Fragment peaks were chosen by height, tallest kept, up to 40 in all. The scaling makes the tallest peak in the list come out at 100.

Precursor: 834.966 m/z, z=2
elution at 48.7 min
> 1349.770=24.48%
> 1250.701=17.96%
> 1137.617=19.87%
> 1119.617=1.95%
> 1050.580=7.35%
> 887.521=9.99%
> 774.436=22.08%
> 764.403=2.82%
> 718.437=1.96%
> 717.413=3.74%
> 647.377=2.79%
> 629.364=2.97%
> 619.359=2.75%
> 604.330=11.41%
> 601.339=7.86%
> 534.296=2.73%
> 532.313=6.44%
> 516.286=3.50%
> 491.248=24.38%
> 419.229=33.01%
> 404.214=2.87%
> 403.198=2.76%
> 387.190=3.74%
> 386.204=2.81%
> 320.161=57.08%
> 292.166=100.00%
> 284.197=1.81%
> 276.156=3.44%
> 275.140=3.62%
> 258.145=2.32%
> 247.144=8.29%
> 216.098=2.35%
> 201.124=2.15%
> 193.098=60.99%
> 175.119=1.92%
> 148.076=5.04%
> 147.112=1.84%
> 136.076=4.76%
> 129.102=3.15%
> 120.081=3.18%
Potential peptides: {"(cam)-YVVLSYLGLLSQEK": 0.70}
Ion assignments: 129.102 y1-H2O; 136.076 Imm-Y; 147.112 y1; 193.098 a1; 201.124 internal LS; 216.098 internal SQ; 258.145 y2-H2O; 276.156 y2; 284.197 internal LGL; 292.166 a2; 320.161 b2; 386.204 y3-H2O; 387.190 y3-NH3; 404.214 y3; 419.229 b3; 491.248 y4; 532.313 b4; 601.339 b5-H2O; 604.330 y5; 717.413 y6; 764.403 b6-H2O; 774.436 y7; 887.521 y8; 1050.580 y9; 1137.617 y10; 1250.701 y11; 1349.770 y12

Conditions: Source organism: Sus scrofa domesticus. Recorded for this sample: material: decellularized heart extracellular matrix hydrogel. Proteolysis was carried out with trypsin. Data were collected with HCD fragmentation on Q Exactive HF.